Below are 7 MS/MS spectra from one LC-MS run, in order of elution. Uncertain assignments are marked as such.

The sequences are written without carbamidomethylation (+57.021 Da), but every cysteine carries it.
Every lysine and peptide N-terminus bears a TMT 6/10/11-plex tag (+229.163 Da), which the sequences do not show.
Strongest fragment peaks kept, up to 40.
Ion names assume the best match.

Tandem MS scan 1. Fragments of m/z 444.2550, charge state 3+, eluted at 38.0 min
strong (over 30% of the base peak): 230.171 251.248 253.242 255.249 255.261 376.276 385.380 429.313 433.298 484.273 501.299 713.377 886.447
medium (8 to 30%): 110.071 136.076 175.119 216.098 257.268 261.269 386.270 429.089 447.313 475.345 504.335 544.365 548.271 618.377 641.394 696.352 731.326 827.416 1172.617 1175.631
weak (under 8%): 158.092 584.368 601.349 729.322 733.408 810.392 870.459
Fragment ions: y1 (376.276), y2 (433.298), y3 (504.335), y4 (618.377), y5 (733.408), b1 (386.270), b2 (501.299), b4 (713.377), b5 (827.416), y4-NH3 (601.349), b2-NH3 (484.273), b4-NH3 (696.352), b5-NH3 (810.392), intact tag (230.171)
Best hit: RDPDNAGK
Conf.: confident, 99%

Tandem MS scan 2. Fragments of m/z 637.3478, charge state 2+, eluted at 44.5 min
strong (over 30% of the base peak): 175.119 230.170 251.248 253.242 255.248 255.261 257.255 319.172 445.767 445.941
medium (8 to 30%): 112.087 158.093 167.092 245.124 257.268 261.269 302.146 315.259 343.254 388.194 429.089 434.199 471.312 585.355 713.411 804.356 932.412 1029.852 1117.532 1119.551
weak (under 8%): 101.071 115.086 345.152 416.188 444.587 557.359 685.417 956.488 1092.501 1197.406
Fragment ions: y1 (175.119), y3 (319.172), b1 (343.254), b2 (471.312), b3 (585.355), b4 (713.411), y1-NH3 (158.093), y2-NH3 (245.124), y3-NH3 (302.146), y4-NH3 (416.188), a1 (315.259), a3 (557.359), a4 (685.417), Imm-Q (101.071), Imm-R-NH3 (112.087), intact tag (230.170)
Best hit: LQNQQNGSR
Conf.: likely, 75%

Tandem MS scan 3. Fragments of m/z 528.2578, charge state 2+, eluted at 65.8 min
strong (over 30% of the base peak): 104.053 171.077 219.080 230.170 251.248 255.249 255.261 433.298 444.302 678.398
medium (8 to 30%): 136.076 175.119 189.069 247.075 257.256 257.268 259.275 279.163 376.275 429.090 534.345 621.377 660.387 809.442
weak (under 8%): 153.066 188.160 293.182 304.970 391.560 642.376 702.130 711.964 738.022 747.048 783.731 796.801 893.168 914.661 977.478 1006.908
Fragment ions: no ion series assigned
Best hit: unidentified

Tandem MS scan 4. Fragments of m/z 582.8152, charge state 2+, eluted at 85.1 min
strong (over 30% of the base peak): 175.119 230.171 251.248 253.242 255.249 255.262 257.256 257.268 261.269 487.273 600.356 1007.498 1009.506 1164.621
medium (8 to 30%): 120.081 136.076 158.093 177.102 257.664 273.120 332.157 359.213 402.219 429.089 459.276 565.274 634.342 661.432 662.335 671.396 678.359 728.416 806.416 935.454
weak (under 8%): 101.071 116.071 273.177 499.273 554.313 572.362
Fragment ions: y1 (175.119), y5 (565.274), y6 (678.359), y7 (806.416), b1 (359.213), b2 (487.273), b3 (600.356), b4 (671.396), b5 (728.416), y1-NH3 (158.093), y2-NH3 (273.120), a2 (459.276), a3 (572.362), precursor (1164.621), Imm-Q (101.071), Imm-F (120.081), intact tag (230.171)
Best hit: EQLAGFDR
Conf.: probable, 95%

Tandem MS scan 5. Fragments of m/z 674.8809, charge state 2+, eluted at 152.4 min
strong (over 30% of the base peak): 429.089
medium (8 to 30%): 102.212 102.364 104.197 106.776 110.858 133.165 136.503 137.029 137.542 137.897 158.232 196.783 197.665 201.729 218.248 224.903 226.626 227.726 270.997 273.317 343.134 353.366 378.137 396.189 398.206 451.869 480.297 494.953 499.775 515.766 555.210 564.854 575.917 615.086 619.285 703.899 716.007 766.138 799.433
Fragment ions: no ion series assigned
Best hit: not identified

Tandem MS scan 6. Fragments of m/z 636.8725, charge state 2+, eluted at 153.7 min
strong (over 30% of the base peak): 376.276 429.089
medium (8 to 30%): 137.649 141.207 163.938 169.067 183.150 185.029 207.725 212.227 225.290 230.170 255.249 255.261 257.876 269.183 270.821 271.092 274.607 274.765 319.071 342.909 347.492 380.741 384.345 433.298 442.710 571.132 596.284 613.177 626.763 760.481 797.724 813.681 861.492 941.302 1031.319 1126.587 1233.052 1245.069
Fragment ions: no ion series assigned
Best hit: not identified

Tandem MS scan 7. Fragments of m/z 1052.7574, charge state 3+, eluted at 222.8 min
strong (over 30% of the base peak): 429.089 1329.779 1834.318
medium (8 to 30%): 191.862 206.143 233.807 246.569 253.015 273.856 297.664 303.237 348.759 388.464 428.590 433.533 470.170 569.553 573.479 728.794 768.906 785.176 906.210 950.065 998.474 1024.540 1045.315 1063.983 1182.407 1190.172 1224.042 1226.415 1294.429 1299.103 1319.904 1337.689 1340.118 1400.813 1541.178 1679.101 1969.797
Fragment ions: no ion series assigned
Best hit: no peptide assigned

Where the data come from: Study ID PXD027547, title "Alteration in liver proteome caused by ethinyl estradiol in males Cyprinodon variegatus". The sample was sourced from Cyprinodon variegatus. Sample details: run type: fraction series; material: liver; sex: male; TMT mix: 5 ethinyl estradiol 100 ng/L pools and 5 solvent control (DMSO) pools; time: 7 days exposure. Proteolytic enzyme: trypsin. Source instrument: LTQ Orbitrap Elite.